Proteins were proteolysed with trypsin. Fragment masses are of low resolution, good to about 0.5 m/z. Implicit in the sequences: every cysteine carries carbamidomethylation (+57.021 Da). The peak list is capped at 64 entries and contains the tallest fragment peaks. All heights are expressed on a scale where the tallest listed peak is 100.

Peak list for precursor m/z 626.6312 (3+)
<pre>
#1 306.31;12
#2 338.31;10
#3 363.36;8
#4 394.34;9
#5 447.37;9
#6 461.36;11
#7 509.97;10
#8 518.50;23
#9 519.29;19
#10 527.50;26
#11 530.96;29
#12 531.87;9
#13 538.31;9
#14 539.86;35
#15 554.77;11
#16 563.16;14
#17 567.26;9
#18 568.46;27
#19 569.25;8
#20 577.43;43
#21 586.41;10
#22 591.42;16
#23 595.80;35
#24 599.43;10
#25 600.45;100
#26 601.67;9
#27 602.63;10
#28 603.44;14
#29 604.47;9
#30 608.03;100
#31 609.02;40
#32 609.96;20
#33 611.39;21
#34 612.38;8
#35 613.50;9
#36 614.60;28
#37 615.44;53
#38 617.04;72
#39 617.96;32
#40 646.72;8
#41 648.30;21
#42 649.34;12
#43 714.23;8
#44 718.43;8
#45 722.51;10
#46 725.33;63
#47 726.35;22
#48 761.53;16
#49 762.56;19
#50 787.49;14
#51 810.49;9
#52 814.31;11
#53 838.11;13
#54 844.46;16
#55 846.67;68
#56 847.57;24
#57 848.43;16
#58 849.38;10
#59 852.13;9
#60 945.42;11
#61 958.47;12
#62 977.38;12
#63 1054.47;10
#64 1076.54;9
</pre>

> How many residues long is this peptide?
Peptide length = 16 residues.

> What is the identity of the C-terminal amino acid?
Arginine (R).

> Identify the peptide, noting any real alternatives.
SVVHTDSVDNVNCLYR
Match confidence: secure

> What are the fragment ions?
- 306.31: y4++
- 338.31: y2
- 577.43: b11++
- 611.39: y4
- 612.38: y4 iso1
- 714.23: b13++
- 725.33: y5
- 846.67: y14++
- 1054.47: b10